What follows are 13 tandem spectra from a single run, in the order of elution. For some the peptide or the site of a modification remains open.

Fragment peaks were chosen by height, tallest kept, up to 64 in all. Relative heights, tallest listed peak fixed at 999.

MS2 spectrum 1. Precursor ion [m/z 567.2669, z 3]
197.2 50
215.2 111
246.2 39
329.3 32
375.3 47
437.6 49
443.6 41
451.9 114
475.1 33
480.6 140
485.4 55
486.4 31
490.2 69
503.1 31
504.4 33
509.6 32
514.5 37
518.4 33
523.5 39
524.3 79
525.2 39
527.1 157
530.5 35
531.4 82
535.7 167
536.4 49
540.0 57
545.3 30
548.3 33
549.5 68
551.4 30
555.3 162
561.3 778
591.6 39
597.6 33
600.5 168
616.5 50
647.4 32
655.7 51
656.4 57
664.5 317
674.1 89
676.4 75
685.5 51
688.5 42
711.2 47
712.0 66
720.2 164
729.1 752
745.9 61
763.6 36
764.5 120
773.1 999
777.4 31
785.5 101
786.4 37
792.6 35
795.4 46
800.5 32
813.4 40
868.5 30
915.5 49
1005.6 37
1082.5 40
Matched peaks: 215.2 -> a2, 246.2 -> y2, 375.3 -> y3, 480.6 -> y11-18^3 or y11-17^3, 490.2 -> y4, 527.1 -> y8-18^2 or y8-17^2, 535.7 -> y8^2, 561.3 -> prec-18^3, 600.5 -> y9^2, 664.5 -> y10^2, 676.4 -> y5, 720.2 -> y11-18^2 or y11-17^2, 729.1 -> y11^2, 785.5 -> y12^2, 813.4 -> y6
Peptide matches:
1. EIEQETRHWDEAR at M+1 [confident, 99%]
Formula: C71H107N23O26
Share of listed intensity explained: 48%
Cleavages seen: 10 of 12
Observed mass: 1698.779 Da (M+1 peak)

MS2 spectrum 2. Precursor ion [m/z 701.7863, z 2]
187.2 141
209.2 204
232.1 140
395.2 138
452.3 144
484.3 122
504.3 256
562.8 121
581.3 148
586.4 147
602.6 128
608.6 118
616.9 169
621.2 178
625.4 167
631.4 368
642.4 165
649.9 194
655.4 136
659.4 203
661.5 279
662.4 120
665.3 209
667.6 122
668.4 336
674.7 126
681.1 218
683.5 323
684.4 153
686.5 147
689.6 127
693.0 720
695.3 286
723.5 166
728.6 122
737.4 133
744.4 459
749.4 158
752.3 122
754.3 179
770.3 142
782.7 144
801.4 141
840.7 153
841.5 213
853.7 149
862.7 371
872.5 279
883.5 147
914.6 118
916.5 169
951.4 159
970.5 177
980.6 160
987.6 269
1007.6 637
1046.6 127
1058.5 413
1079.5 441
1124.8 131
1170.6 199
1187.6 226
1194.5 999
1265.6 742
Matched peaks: 209.2 -> b2, 232.1 -> y2, 452.3 -> y4, 581.3 -> y5, 659.4 -> b5, 693.0 -> prec-18^2, 744.4 -> y6, 916.5 -> y7, 951.4 -> b7, 1079.5 -> y8, 1194.5 -> y9, 1265.6 -> y10
Peptide matches:
1. HADYD[+57.0215]YEYGGR [leaning, 70%]
Observed mass: 1401.558 Da

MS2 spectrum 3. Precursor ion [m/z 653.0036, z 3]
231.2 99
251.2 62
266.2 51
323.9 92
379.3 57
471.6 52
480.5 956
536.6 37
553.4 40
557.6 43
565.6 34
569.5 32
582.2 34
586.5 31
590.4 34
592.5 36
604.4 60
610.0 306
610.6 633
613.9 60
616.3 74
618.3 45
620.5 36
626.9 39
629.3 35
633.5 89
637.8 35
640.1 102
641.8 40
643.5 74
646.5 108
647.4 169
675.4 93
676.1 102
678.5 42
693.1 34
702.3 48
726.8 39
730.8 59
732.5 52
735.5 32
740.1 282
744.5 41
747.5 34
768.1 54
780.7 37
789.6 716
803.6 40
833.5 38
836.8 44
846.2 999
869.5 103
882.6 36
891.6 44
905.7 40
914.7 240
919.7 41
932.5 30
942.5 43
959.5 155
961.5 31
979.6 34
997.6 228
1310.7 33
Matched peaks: 266.2 -> b2, 323.9 -> y5^2, 379.3 -> b3, 480.5 -> y8^2, 590.4 -> b5-17, 610.0 -> y16^3, 640.1 -> y11^2, 646.5 -> y5, 675.4 -> y12^2, 678.5 -> b6, 735.5 -> b7, 740.1 -> y13^2, 744.5 -> y6-17, 789.6 -> y14^2, 846.2 -> y15^2, 891.6 -> b16^2, 914.7 -> y16^2, 959.5 -> y8, 979.6 -> b9-18, 997.6 -> b9, 1310.7 -> b12
Peptide matches:
1. KHLVEAGFDPTDSEVRR at M+1 [confident, 99%]
Formula: C84H134N26O28
Share of listed intensity explained: 62%
Cleavages seen: 10 of 16
Observed mass: 1955.989 Da (M+1 peak)

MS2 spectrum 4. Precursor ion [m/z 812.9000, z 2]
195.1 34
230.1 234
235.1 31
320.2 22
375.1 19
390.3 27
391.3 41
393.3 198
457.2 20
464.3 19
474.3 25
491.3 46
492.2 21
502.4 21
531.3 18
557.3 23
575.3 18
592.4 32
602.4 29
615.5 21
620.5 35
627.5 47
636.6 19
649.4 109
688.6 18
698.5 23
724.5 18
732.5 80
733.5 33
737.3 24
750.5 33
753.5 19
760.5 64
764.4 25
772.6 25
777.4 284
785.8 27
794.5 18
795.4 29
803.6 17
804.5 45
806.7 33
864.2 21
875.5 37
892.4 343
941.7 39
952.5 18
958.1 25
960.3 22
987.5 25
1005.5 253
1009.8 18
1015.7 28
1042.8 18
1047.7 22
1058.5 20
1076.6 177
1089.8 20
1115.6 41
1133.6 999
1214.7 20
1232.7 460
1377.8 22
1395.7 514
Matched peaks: none
Peptide matches: no peptide assigned
Observed mass: 1623.785 Da

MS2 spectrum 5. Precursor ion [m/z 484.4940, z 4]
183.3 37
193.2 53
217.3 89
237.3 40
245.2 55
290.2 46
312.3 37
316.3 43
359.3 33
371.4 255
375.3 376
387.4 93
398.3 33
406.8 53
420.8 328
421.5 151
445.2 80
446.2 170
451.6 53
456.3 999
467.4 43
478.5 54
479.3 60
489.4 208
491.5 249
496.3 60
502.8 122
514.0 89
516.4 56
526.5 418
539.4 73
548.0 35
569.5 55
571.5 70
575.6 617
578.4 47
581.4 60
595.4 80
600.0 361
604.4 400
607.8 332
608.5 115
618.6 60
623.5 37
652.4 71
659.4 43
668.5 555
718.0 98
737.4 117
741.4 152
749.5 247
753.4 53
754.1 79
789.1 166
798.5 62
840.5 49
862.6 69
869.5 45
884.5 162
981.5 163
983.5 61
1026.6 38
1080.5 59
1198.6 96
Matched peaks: 183.3 -> a2, 193.2 -> b2-18, 245.2 -> y5^2, 371.4 -> y7^2, 375.3 -> y3, 420.8 -> y8^2, 478.5 -> y9^2, 489.4 -> y5, 502.8 -> y15^3, 514.0 -> y10^2, 526.5 -> y16^3, 548.0 -> b11^2, 575.6 -> y17^3, 581.4 -> b6-18, 600.0 -> y12^2, 604.4 -> y6, 607.8 -> y18^3, 659.4 -> y13-18^2, 668.5 -> y13^2, 718.0 -> y14^2, 741.4 -> y7, 753.4 -> y15^2, 789.1 -> y16^2, 840.5 -> y8, 862.6 -> y17^2, 1026.6 -> y10, 1198.6 -> y12
Peptide matches:
1. LPFAAVHGDADVHDGGVTR at M+1 [confident, 99%]
Formula: C84H128N26O27
Share of listed intensity explained: 56%
Cleavages seen: 14 of 18
Observed mass: 1933.947 Da (M+1 peak)

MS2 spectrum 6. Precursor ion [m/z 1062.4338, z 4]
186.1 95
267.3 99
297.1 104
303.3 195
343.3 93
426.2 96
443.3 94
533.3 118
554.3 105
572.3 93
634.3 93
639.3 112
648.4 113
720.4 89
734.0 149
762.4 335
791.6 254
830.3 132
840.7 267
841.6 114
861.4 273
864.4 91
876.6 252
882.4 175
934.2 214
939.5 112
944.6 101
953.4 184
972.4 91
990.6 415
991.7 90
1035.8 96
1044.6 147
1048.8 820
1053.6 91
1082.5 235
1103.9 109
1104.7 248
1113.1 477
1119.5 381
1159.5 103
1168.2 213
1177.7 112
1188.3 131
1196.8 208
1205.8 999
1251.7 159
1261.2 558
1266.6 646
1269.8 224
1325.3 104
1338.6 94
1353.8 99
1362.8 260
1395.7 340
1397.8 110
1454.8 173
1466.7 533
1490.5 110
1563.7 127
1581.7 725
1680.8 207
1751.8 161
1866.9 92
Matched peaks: none
Peptide matches: unidentified
Observed mass: 4245.706 Da

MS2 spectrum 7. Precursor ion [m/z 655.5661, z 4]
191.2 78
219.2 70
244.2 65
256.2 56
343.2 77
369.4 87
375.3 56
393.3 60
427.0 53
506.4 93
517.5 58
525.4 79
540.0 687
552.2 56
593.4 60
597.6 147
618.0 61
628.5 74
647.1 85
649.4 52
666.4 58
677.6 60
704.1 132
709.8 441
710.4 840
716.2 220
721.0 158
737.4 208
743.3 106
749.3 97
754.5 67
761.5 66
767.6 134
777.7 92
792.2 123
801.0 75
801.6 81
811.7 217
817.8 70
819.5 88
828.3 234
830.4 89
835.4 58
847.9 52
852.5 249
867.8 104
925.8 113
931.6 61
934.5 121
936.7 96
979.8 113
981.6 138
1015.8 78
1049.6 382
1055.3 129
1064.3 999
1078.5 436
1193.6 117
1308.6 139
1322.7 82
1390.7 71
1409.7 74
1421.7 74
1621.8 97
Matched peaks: 191.2 -> a2, 219.2 -> b2, 256.2 -> y2-18, 369.4 -> y6^2, 375.3 -> b4-18, 393.3 -> b4, 427.0 -> y7^2, 517.5 -> y4, 540.0 -> y9^2, 597.6 -> y10^2, 647.1 -> b13-18^2, 677.6 -> y18^3, 709.8 -> y19^3, 737.4 -> y6, 801.0 -> y22^3, 811.7 -> y14^2, 819.5 -> b16^2, 835.4 -> y7-17, 852.5 -> y7, 867.8 -> y15^2, 936.7 -> y16^2, 979.8 -> y17^2, 981.6 -> y8, 1015.8 -> y18^2, 1064.3 -> y19^2, 1078.5 -> y9, 1193.6 -> y10, 1308.6 -> y11, 1421.7 -> y12, 1621.8 -> y14
Peptide matches:
1. MSSSVPASHISLLDDPEDGYDKVR at M+1 [confident, 99%]
Formula: C111H176N30O41S
Share of listed intensity explained: 55%
Cleavages seen: 16 of 23
Observed mass: 2618.235 Da (M+1 peak)

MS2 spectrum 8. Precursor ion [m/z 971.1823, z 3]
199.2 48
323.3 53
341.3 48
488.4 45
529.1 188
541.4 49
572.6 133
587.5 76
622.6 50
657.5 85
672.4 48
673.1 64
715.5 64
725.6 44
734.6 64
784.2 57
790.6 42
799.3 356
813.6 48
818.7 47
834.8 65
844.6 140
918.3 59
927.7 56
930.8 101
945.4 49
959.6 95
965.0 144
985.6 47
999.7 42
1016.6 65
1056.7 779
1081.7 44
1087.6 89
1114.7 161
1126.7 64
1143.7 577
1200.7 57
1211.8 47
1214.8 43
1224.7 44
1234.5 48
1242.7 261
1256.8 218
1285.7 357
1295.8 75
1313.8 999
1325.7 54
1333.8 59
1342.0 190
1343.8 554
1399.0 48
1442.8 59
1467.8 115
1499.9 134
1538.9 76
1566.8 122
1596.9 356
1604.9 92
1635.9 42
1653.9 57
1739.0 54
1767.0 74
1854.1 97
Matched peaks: 199.2 -> a2, 341.3 -> y3-18, 488.4 -> y4, 529.1 -> y9^2, 572.6 -> y10^2, 587.5 -> y5, 657.5 -> b6 or b12^2, 672.4 -> y12^2, 715.5 -> y6, 725.6 -> b14-18^2, 734.6 -> b14^2, 784.2 -> b15^2, 799.3 -> y15^2, 813.6 -> b7, 834.8 -> y16^2, 844.6 -> y7, 927.7 -> b18^2, 959.6 -> y8, 985.6 -> b9, 1056.7 -> y9, 1114.7 -> b10, 1126.7 -> y10-17, 1143.7 -> y10, 1211.8 -> b23^2, 1214.8 -> a11, 1224.7 -> b11-18, 1234.5 -> y23^2, 1242.7 -> b11, 1256.8 -> y11, 1285.7 -> a12, 1295.8 -> b12-18, 1313.8 -> b12, 1325.7 -> y12-18, 1342.0 -> y25^2, 1343.8 -> y12, 1399.0 -> y26^2, 1442.8 -> y13, 1467.8 -> b14, 1499.9 -> y14, 1566.8 -> b15, 1596.9 -> y15, 1635.9 -> b16-18, 1653.9 -> b16, 1767.0 -> b17, 1854.1 -> b18
Peptide matches:
1. LLDTTLRDGEQAPGVSLSPDEKVEIAR at M+2 [confident, 99%]
Formula: C124H209N35O45
Share of listed intensity explained: 85%
Cleavages seen: 19 of 26
Observed mass: 2910.525 Da (M+2 peak)

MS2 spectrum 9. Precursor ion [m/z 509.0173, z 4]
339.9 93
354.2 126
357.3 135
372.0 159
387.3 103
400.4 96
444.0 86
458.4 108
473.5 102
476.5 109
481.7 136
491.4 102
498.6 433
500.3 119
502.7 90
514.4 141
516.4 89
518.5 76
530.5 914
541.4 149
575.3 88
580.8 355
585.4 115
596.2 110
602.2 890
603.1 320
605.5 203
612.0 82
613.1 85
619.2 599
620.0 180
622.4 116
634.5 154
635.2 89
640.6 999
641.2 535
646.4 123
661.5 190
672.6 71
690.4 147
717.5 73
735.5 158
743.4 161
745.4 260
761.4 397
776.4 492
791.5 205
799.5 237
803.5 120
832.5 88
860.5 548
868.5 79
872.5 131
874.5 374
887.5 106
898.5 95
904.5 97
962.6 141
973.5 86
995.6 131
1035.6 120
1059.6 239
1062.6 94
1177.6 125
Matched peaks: 354.2 -> y9^3, 400.4 -> y7^2, 458.4 -> y4, 530.5 -> y9^2, 602.2 -> y16^3, 605.5 -> y5, 640.6 -> y17^3, 799.5 -> y7, 803.5 -> b7, 874.5 -> b8, 962.6 -> y8, 973.5 -> b9, 1059.6 -> y9
Peptide matches:
1. IDGFRVDAVPYGHM[+15.9949]LVAR at M+1 [confident, 99%]
Formula: C91H142N26O25S
Share of listed intensity explained: 34%
Cleavages seen: 9 of 17
Observed mass: 2032.040 Da (M+1 peak)

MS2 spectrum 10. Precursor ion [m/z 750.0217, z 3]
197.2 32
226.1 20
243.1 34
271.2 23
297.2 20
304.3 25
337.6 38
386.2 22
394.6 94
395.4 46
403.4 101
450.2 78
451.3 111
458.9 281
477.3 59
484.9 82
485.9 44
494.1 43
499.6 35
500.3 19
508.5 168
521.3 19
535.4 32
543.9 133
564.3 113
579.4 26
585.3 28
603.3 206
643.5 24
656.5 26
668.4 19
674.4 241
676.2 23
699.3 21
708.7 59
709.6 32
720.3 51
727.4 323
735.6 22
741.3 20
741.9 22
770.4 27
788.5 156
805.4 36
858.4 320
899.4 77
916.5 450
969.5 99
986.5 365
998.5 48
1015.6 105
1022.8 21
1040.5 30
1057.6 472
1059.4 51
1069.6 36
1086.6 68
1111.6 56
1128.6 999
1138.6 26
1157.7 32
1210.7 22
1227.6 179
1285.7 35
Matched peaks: 304.3 -> y2, 451.3 -> y3, 564.3 -> y4, 727.4 -> y5, 735.6 -> y12^2, 858.4 -> y6, 899.4 -> b16^2, 916.5 -> y16^2, 969.5 -> y7-17, 986.5 -> y7, 1040.5 -> y8-17, 1057.6 -> y8, 1128.6 -> y9, 1227.6 -> y10
Peptide matches:
1. [+57.0215]-IMDGSFANQVAAQMYLFER [doubtful, 25%]
2. IM[+57.0215]DGSFANQVAAQMYLFER [doubtful, 25%]
3. IMD[+57.0215]GSFANQVAAQMYLFER [doubtful, 15%]
The fragments leave the site open.
Observed mass: 2247.043 Da

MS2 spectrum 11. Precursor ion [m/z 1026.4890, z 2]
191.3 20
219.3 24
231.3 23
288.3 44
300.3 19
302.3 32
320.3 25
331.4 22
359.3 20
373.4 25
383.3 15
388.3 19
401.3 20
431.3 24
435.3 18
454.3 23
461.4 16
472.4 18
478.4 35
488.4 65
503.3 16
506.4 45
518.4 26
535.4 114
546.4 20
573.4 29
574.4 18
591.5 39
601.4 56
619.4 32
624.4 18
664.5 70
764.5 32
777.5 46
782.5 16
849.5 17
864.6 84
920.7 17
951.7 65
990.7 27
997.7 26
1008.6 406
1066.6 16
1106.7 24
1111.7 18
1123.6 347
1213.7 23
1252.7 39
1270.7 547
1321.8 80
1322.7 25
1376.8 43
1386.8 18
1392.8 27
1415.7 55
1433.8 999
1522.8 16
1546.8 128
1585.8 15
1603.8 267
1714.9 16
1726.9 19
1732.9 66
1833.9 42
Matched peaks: none
Peptide matches: none found
Observed mass: 2050.963 Da

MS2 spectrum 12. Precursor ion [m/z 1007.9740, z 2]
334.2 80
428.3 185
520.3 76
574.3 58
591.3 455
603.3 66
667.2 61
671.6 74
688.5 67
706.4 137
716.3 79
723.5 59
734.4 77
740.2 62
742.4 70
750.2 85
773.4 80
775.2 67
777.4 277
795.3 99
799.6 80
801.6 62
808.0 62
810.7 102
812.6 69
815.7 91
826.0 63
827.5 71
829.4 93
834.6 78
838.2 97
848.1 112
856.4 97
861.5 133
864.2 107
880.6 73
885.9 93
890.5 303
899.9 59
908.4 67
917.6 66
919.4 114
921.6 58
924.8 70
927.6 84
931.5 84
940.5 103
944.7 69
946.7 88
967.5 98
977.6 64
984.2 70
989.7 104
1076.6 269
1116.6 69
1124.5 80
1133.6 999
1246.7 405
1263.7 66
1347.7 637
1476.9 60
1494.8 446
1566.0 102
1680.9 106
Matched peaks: 334.2 -> b3, 428.3 -> y4, 520.3 -> b5, 574.3 -> y5-17, 591.3 -> y5, 667.2 -> b6, 688.5 -> y6-18, 706.4 -> y6, 740.2 -> a7, 750.2 -> b7-18, 777.4 -> y7, 890.5 -> y8, 1076.6 -> y9, 1116.6 -> y10-17, 1124.5 -> b10, 1133.6 -> y10, 1246.7 -> y11, 1347.7 -> y12, 1476.9 -> y13-18, 1494.8 -> y13, 1566.0 -> y14, 1680.9 -> y15
Peptide matches:
1. GEM[+15.9949]DAFTLGWIADYPGVR at M+1 [confident, 99%]
Formula: C91H132N22O28S
Share of listed intensity explained: 59%
Cleavages seen: 12 of 17
Observed mass: 2013.933 Da (M+1 peak)

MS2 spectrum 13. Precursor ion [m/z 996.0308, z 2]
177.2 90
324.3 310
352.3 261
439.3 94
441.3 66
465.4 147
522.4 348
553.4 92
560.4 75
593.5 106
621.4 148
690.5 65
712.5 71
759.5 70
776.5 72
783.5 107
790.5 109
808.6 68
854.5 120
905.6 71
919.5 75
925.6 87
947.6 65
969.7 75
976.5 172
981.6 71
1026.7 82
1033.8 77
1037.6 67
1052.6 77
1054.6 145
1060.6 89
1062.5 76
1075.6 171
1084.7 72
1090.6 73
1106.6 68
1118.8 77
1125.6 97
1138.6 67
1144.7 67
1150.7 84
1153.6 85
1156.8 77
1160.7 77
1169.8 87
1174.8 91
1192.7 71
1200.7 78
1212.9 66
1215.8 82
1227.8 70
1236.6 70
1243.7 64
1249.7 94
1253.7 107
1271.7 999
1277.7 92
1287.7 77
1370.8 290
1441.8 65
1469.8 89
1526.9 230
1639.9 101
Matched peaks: 177.2 -> a1, 324.3 -> a2, 352.3 -> b2, 465.4 -> b3, 522.4 -> b4, 560.4 -> y6, 593.5 -> a5, 621.4 -> b5, 790.5 -> y8, 919.5 -> y9, 976.5 -> y10, 1054.6 -> b10-18, 1075.6 -> y11, 1156.8 -> y12-18, 1174.8 -> y12, 1253.7 -> y13-18, 1271.7 -> y13, 1370.8 -> y14, 1469.8 -> y15, 1526.9 -> y16, 1639.9 -> y17
Peptide matches:
1. [+57.0215]-FFIGVVPVVGETEAAAEAK [leaning, 75%]
Observed mass: 1990.047 Da

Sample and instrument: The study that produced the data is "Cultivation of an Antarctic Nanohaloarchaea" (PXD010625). Experimental condition: run type: fraction series; organism: Candidatus Nanohaloarchaeum antarcticus with Halorubrum lacusprofundi (enrichment co-culture); material: cells (whole cell protein extract); extract: SDS-PAGE gel slice, in-gel trypsin digest; fraction: gel slice 52-95 kDa. Protease for the digest: trypsin. The spectra were recorded on Orbitrap Fusion Lumos. Low-resolution MS/MS; allow 0.5 m/z on fragment masses.